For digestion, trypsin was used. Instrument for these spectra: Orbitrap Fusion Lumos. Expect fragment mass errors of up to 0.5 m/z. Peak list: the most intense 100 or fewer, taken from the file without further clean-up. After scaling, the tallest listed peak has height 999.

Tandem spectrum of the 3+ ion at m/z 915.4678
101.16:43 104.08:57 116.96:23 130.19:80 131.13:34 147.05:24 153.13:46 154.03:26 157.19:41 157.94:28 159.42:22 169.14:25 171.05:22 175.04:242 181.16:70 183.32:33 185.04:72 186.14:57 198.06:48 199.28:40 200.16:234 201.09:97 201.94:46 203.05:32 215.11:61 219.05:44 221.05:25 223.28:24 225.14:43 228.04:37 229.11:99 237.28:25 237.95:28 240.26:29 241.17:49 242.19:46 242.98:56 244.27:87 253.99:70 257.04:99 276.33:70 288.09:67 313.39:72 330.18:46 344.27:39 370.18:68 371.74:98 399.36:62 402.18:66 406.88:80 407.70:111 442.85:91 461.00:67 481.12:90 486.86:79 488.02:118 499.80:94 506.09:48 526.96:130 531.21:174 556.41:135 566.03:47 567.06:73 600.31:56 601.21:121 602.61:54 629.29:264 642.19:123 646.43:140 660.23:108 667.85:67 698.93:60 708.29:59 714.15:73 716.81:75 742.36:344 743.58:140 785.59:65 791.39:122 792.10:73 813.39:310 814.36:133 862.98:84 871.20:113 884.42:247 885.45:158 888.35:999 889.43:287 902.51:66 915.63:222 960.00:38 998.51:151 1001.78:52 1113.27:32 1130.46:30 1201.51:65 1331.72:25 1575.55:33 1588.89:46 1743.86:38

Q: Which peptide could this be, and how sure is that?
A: RVEMLLAANLQSSMAQLPMEELNR - 99%

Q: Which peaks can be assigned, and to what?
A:
104.08,immonium M
175.04,y1
228.04,a2
371.74,b6++
402.18,y3
407.70,b7++
442.85,b8++
499.80,b9++
531.21,y4
556.41,b10++
601.21,y10++ or a5
629.29,b5
642.19,y5-H2O
660.23,y5
742.36,b6
791.39,y6
813.39,b7
814.36,b7 M+1
884.42,b8
885.45,b8 M+1
888.35,y7
889.43,y7 M+1
998.51,b9
1331.72,y11
1743.86,b16